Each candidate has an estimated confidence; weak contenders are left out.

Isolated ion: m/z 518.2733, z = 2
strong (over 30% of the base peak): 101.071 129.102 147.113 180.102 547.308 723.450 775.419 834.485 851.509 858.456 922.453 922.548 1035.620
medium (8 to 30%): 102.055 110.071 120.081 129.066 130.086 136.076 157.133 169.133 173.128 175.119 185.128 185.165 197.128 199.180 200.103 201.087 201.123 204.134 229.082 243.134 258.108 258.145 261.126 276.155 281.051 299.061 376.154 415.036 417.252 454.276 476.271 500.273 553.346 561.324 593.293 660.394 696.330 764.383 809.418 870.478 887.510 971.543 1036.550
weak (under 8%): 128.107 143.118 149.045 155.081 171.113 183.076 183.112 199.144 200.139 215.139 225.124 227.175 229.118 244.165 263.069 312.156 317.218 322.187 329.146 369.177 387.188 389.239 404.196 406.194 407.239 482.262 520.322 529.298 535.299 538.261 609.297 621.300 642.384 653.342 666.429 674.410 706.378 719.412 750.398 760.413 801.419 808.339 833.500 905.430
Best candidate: IM(ox)DIASLEK
How sure: very strong, 99%
Calculated mass: 1034.5318 Da
Explained intensity: 31%
Bonds covered: 8 of 8
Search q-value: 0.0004
Neutral mass: 1034.532 Da
Order taken from the database: none
What each peak is: 775.42 y7, 922.45 y8, 858.46 y8-CH4SO, 147.11 y1, 129.10 y1-H2O, 547.31 y5, 660.39 y6, 376.15 b3, 476.27 y4, 261.13 b2, 102.06 E immonium, 130.09 y1-NH3, 197.13 b2-CH4SO, 276.16 y2, 258.15 y2-H2O, 389.24 y3, 529.30 y5-H2O, 905.43 y8-NH3, 312.16 b3-CH4SO, 387.19 int. DIAS, 642.38 y6-H2O, 322.19 y6-NH3^2

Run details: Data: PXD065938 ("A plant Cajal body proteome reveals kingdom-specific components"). Taxon: Nicotiana benthamiana. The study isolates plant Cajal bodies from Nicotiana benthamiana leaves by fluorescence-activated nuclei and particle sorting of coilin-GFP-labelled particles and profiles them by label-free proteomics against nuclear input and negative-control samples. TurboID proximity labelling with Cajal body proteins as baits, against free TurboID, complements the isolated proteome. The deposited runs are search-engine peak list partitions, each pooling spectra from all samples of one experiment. Sample conditions: material: leaf nuclear fractions and isolated Cajal bodies; extract: fluorescence-activated sorted nuclei and particles, crosslink reversed; method: label-free, Orbitrap Exploris 480, top20 HCD; pooled peak list. The digestion used trypsin. Note that fragments of known charge are reported as if singly charged.